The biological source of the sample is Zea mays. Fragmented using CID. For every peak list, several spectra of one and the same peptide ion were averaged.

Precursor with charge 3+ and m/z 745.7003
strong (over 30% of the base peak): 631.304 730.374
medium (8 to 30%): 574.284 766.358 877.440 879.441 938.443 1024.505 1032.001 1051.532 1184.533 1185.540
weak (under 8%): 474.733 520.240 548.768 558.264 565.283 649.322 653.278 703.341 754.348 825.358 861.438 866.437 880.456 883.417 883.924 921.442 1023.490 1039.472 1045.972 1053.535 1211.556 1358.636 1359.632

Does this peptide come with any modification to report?
Yes, the peptide is modified: carbamidomethylation on C12.

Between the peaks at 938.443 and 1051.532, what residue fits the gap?
Observed 113.089, residue mass 113.084, matched to leucine or isoleucine (L/I).

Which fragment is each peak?
574.284 y5, 631.304 y6 +G, 730.374 y7 +V, 877.440 y8 +F, 1024.505 y9 +F, 1184.533 y10 +C(cam), 649.322 y11(2+) +I, 883.417 y16(2+), 1032.001 y19(2+) +PAE, 825.358 b9, 938.443 b10 +L, 1051.532 b11 +I, 1211.556 b12 +C(cam), 1358.636 b13 +F, 754.348 y13-NH3(2+), 1023.490 y19-NH3(2+), 883.924 y16(2+) 13C, 1185.540 y10 13C, 1359.632 b13 13C

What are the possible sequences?
ATPAEGPSNLIC(cam)FFVGDVNAR
Reliability: secure, 99%